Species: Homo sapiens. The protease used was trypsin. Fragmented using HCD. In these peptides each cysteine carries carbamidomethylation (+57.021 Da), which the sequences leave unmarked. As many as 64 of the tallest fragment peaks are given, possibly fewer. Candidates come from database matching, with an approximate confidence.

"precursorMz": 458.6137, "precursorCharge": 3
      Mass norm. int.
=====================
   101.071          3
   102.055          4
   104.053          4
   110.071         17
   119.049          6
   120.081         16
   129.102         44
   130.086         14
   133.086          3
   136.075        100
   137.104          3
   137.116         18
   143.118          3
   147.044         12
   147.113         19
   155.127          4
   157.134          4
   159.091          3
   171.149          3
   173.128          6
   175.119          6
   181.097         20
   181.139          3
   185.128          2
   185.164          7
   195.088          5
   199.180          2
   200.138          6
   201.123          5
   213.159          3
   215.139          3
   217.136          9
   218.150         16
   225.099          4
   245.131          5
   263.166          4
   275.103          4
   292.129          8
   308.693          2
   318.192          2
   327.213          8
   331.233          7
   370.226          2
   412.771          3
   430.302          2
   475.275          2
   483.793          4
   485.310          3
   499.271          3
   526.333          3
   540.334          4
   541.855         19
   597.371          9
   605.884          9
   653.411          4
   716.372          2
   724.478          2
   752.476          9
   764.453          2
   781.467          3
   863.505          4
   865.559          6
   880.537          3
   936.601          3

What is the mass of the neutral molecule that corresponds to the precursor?
1372.819 Da = 3 × (m/z − 1.00728).

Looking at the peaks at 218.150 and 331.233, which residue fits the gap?
Taking the difference yields 113.083, in agreement with leucine or isoleucine (L/I), residue mass 113.084.

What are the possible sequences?
YQLQRGVVVLAK
Confidence: almost certain

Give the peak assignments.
{"101.071": "imm. Q", "129.102": "y1-H2O", "130.086": "y1-NH3", "136.075": "imm. Y", "147.113": "y1", "157.134": "int LA-CO", "185.128": "int LA", "185.164": "int VL-CO", "200.138": "y2-H2O", "201.123": "y2-NH3", "213.159": "int VL", "218.150": "y2", "275.103": "b2-NH3", "292.129": "b2", "331.233": "y3", "412.771": "y8-NH3++", "430.302": "y4", "485.310": "y9++", "541.855": "y10++", "597.371": "y11-NH3++", "605.884": "y11++"}

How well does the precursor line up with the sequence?
Computed m/z 458.6136, giving +0.1 ppm error.